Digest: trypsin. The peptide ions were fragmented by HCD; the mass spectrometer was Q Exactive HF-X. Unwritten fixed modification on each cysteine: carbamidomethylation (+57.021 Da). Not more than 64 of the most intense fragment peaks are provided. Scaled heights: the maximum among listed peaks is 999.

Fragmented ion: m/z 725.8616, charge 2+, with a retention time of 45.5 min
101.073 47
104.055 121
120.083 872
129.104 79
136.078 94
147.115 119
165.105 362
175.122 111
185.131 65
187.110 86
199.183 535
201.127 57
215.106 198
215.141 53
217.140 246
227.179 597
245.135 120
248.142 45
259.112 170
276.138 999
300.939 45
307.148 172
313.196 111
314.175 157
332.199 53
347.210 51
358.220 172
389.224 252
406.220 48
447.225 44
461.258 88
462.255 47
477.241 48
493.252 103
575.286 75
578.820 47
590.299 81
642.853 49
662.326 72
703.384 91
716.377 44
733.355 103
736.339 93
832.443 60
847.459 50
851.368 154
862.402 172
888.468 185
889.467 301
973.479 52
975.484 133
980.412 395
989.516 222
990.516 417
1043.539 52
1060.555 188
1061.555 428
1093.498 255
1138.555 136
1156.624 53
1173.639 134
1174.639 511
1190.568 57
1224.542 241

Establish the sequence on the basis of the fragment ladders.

Charge 2+ and m/z 725.8616 put the neutral mass of the precursor at 1449.709 Da.

y ladder, starting at 19.018 for water plus a proton, read from the C-terminus:
y1 147.115: +128.097 = K
y2 307.148: +160.033 = C(+57.02)
y3 406.220: +99.072 = V
y4 493.252: +87.032 = S
y6 736.339: +243.087 = tentatively D + Q, or E + N, or G + W, order unknown
y7 851.368: +115.029 = D
y8 980.412: +129.044 = E
y9 1093.498: +113.086 = L/I
y10 1224.542: +131.044 = M
Subtracting the last y ion from MH+: 226.17 = perhaps L/I + L/I

Start at 1.007 (a proton) and follow the b series from the N-terminus:
b2 227.179: +226.172 = perhaps L/I + L/I
b3 358.220: +131.041 = M

So far the sequence reads {226.172}MLED{243.087}SVCK, with masses in place of the unread parts. Each L may be isoleucine.

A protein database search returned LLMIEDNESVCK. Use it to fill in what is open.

Gap 226.172 -> LL (226.168)
Gap 243.087 -> NE (243.086)
The whole peptide comes to 1449.684 Da, against 1449.709 measured.

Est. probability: 0.99
Fragment ions:
b_2	227.179
a_2	199.183
y_8	980.412
y_9	1093.498
y_10	1224.542
y_2	307.148
b_3	358.220
y_7	851.368
imm. M	104.055
y_1	147.115
y_4	493.252
y_6	736.339
y_1-18	129.104
y_3	406.220